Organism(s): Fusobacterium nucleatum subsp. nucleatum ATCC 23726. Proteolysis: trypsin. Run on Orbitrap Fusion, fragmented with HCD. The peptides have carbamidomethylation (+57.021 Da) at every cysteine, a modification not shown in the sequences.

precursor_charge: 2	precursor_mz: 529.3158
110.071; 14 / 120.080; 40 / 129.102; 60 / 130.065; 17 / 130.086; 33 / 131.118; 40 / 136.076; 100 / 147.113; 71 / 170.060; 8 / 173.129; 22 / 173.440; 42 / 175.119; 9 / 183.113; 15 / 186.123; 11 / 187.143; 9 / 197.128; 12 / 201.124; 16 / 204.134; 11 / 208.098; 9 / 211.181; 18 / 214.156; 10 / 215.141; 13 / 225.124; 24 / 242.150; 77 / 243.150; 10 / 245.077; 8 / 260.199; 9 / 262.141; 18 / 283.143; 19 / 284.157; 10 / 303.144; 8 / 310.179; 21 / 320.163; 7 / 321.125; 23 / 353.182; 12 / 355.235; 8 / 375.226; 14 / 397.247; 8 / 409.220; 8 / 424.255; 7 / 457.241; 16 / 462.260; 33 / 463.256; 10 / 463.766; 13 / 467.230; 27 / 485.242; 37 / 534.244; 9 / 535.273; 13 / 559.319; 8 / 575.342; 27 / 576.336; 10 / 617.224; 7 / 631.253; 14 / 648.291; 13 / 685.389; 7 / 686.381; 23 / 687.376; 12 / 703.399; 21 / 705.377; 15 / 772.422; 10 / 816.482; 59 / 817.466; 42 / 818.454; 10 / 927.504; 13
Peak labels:
y1 147.11
y2 262.14
y3 375.23
y4 462.26
y5 575.34
y6 703.40
y7 816.48
b2 242.15
b3 355.24
y1-H2O 129.10
y1-NH3 130.09
y6-H2O 685.39
y6-NH3 686.38
y8-NH3 927.50
y8-H2O²⁺ 463.77
b2-NH3 225.12
a2 214.16
Peptide call: LQIQLSLDK
Estimated confidence: 0.99
Also possible: none
Mods: none
Monoisotopic mass: 1056.6179 Da
Explained intensity: 39%
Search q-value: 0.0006
Source protein: C4-dicarboxylate anaerobic carrier (HMPREF0397_1069, D5RCY4)
Species: Fusobacterium nucleatum
Neutral mass: 1056.617 Da